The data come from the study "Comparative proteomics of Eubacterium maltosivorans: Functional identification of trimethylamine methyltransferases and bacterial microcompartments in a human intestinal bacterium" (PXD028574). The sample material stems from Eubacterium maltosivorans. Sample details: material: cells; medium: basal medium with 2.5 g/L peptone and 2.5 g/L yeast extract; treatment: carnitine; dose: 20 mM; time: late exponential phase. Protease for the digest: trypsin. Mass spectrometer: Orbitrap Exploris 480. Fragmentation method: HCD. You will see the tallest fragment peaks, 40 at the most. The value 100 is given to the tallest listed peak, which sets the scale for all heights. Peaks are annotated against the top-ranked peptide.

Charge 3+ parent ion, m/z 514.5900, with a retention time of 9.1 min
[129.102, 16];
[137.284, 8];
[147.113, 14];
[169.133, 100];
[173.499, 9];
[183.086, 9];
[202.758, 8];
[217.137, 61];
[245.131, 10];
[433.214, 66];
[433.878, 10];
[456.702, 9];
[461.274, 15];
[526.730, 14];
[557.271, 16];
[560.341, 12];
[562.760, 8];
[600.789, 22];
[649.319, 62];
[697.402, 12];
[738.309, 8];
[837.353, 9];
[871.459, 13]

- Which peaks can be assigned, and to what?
  129.102 → y1-H2O
147.113 → y1
217.137 → a2
245.131 → b2
433.214 → y11^3+
461.274 → y4
557.271 → y9^2+
560.341 → y5
600.789 → y10^2+
649.319 → y11^2+
697.402 → y6
871.459 → y7

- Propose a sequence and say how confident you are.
  LMPSNQC[+71.0371]HVTNVK
Conf.: 0.90